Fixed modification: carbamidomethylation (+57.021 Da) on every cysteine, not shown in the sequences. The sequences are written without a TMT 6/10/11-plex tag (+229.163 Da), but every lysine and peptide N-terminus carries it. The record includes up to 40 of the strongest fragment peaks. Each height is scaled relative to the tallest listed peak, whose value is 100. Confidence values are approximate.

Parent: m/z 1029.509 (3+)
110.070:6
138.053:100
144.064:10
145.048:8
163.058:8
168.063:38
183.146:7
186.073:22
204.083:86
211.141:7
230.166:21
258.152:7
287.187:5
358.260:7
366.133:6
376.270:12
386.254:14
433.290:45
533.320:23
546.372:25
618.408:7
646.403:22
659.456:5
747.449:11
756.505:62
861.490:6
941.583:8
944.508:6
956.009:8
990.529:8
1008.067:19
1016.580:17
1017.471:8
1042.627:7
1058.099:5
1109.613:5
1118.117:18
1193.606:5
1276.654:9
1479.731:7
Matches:
1. GVFITNETGQPLIGK, glycosylated (about 1054 Da of glycan, composition uncertain)	90%
What each peak is:
110.070:6 <n/a>
138.053:100 <HexNAc fragment oxonium>
144.064:10 <HexNAc fragment oxonium>
145.048:8 <n/a>
163.058:8 <n/a>
168.063:38 <HexNAc-2H2O oxonium>
183.146:7 <internal PL-CO>
186.073:22 <HexNAc-H2O oxonium>
204.083:86 <HexNAc oxonium>
211.141:7 <internal PL>
230.166:21 <cleaved tag>
258.152:7 <n/a>
287.187:5 <b1>
358.260:7 <a2>
366.133:6 <HexHexNAc oxonium>
376.270:12 <y1>
386.254:14 <b2>
433.290:45 <y2>
533.320:23 <b3>
546.372:25 <y3>
618.408:7 <a4>
646.403:22 <b4>
659.456:5 <y4>
747.449:11 <b5>
756.505:62 <y5>
861.490:6 <b6>
941.583:8 <y7>
944.508:6 <n/a>
956.009:8 <n/a>
990.529:8 <b7>
1008.067:19 <n/a>
1016.580:17 <Y0++>
1017.471:8 <n/a>
1042.627:7 <y8>
1058.099:5 <n/a>
1109.613:5 <n/a>
1118.117:18 <Y1++>
1193.606:5 <n/a>
1276.654:9 <b10>
1479.731:7 <n/a>

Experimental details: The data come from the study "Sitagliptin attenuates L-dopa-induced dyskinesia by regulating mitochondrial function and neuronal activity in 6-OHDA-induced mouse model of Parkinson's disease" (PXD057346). Origin (species): Mus musculus. The sample: run type: fraction series; material: striatum; mixed conditions: vehicle + L-dopa and sitagliptin + L-dopa; fraction: fraction 11. enzyme=trypsin. The mass spectrometer used was Orbitrap Exploris 240, with HCD as the fragmentation method.